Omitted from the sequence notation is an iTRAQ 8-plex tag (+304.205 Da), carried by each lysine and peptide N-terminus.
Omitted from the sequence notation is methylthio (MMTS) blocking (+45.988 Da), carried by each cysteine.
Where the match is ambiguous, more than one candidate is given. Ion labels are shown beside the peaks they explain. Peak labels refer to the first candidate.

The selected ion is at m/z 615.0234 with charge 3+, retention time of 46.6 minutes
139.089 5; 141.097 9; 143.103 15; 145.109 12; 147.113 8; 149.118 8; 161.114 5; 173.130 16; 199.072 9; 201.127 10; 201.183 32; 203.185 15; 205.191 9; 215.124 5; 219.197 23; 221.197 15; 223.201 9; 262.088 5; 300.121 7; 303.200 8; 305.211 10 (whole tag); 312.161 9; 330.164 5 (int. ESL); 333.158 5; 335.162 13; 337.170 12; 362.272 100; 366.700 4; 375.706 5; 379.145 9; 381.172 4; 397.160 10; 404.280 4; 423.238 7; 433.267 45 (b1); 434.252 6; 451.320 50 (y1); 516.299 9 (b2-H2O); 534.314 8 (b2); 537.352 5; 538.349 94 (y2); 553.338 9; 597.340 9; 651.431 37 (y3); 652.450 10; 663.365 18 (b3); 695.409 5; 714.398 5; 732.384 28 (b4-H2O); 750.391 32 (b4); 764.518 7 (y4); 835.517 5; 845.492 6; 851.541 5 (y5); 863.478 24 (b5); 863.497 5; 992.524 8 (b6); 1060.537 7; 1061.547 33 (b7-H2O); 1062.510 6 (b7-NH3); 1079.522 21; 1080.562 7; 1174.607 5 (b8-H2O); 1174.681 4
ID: QTESLESLLSK (confident, 99%)
Formula: C66[13C]14H139N19[15N]2O27; Calculated mass: 1842.0560 Da; Precursor mass error: -4.1 ppm; Cleavages seen: 10 of 10; Protein: Cytoskeleton-associated protein 4 (CKAP4, Q07065); Position in protein: 430-440; Order not fixed by the main ion series: none

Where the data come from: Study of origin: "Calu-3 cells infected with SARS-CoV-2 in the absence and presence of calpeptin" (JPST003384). Source species: Homo sapiens. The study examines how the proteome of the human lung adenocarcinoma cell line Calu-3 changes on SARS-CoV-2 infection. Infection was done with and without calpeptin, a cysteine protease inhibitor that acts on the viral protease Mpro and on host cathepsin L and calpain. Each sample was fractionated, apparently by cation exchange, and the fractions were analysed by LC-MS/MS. The sample: strain: Calu-3; material: cells. Peptides were generated by digestion with trypsin. Measured on TripleTOF 5600.